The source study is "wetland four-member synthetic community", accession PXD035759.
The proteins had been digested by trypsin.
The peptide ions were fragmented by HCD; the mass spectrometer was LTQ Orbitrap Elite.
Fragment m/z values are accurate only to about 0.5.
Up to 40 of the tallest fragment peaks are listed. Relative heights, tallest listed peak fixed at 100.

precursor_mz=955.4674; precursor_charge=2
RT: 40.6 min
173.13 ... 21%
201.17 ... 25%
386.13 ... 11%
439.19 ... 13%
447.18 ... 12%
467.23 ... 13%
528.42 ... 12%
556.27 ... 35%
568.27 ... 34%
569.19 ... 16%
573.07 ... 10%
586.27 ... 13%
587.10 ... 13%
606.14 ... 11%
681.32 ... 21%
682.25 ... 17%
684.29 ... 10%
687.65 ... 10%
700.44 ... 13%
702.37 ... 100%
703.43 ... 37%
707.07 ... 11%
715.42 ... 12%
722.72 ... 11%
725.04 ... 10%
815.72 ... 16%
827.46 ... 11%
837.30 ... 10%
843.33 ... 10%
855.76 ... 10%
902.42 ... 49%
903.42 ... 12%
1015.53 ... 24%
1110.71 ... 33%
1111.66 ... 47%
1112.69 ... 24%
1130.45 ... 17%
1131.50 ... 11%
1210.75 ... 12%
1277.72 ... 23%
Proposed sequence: SLSSGSNFDISLPGTHYK [fairly confident, 90%]
PTMs: none | Precursor error: -0.8 ppm | Matched intensity: 44% | Bonds covered: 7 of 17 | Protein: Phenylalanine--tRNA ligase alpha subunit (pheS, B8I1X0) | Location: 87-104 | Taxon: Ruminiclostridium cellulolyticum | Precursor neutral mass: 1908.920 Da | Order taken from the database: S1-L2, S3-N7, S11-L12, P13-T15, H16-K18
Fragment assignments: a2 173.13, b2 201.17, y3 447.18, y6-H2O 684.29, y6 702.37, y6 isotope 703.43, y16^2 855.76, y8 902.42, y8 isotope 903.42, y9 1015.53, y10 1130.45, y10 isotope 1131.50, y11 1277.72